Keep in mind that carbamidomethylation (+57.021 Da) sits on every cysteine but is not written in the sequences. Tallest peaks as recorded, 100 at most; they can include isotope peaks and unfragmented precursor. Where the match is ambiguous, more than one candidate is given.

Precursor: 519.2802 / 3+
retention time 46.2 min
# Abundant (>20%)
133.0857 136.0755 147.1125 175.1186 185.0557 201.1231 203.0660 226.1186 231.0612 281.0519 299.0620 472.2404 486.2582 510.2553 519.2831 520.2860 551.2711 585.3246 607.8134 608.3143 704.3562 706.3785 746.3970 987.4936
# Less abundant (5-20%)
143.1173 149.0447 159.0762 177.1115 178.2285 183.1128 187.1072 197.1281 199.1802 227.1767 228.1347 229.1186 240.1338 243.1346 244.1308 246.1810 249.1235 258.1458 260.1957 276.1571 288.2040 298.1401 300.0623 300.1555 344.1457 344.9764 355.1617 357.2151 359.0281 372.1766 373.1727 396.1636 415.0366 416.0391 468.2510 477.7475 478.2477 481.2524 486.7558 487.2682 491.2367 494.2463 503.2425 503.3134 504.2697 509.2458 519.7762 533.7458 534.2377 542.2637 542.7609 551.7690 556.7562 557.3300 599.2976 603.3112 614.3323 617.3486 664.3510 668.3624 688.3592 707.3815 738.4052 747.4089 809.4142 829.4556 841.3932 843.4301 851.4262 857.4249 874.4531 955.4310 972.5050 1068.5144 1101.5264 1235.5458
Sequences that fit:
- DKEVIPQEIEEVK (prob. 0.99)
PTMs: none
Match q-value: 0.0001
Stretches of unproven order: D1-K2
Matched peaks:
519.28 → prec^3+
147.11 → y1
472.24 → b4
486.26 → y8^2+
746.40 → y6
226.12 → b2-H2O
585.32 → b5
504.27 → y4
355.16 → b3-H2O
617.35 → y5
244.13 → b2
857.42 → y7-NH3
246.18 → y2
486.76 → y8^2+ isotope
373.17 → b3
477.75 → y8-NH3^2+
874.45 → y7
557.33 → a5
357.22 → y3-H2O
372.18 → internal EIE
Likely also present: DDILNGSHPVSFEK, charge 3, m/z 519.92; its peaks: b2 231.06, y2 276.16, b3 344.15, y4 510.26, y6 706.38, y9 987.49

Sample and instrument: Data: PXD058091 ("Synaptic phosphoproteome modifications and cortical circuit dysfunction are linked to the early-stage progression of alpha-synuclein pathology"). Sample from Mus musculus. Conditions of this sample: strain: C57; material: sensorimotor cortex homogenate; treatment: alpha-synuclein preformed fibrils; time: 3 months post-injection; extract: phosphopeptide enrichment (PolyMAC). Cleaved with trypsin. The fragmentation method was HCD, and the measurements were made on Orbitrap Fusion Lumos.